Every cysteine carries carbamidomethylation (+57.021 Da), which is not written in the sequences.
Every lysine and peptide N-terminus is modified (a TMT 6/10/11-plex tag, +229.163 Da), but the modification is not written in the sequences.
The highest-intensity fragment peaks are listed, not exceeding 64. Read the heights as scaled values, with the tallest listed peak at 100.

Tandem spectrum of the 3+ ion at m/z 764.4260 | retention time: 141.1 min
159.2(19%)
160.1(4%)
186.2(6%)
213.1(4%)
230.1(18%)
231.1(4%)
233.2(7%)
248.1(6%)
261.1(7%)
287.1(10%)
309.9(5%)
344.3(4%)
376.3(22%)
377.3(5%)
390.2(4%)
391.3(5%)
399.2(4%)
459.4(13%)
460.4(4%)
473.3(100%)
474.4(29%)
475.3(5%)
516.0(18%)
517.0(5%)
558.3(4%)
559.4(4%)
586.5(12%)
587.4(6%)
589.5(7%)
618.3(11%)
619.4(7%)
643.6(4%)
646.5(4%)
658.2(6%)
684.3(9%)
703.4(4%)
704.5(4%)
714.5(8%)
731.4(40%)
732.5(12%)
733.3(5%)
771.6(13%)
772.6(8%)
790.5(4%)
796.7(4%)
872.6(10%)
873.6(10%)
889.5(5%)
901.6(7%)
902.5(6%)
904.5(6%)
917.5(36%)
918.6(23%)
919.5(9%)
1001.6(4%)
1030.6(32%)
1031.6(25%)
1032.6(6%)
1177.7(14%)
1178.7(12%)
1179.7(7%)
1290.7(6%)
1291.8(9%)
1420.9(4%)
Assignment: CNNLWLFLETGQLPK
Estimated confidence: 0.99
Molecular formula: C100[13C]8H169N23[15N]2O27S | Monoisotopic mass: 2290.2550 Da | Share of listed intensity explained: 70% | Bonds covered: 13 of 14 | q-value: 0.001 | Neutral mass: 2290.256 Da
Identified fragments:
- immonium W, 159.2
- y1, 376.3
- y1 13C, 377.3
- b1, 390.2
- b5++, 459.4
- y2, 473.3
- y2 13C, 474.4
- b6++, 516.0
- y3, 586.5
- y3 13C, 587.4
- b7++, 589.5
- b3, 618.3
- a4, 703.4
- y4, 714.5
- b4, 731.4
- b4 13C, 732.5
- y5, 771.6
- y5 13C, 772.6
- y6, 872.6
- a5, 889.5
- b5, 917.5
- b5 13C, 918.6
- y7, 1001.6
- b6, 1030.6
- b6 13C, 1031.6
- b7, 1177.7
- b7 13C, 1178.7
- b8, 1290.7

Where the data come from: This sample is of Homo sapiens origin. Proteolysis: trypsin. Fragment spectra were generated by HCD and measured on Orbitrap Fusion. Fragment tolerance: 0.5 m/z.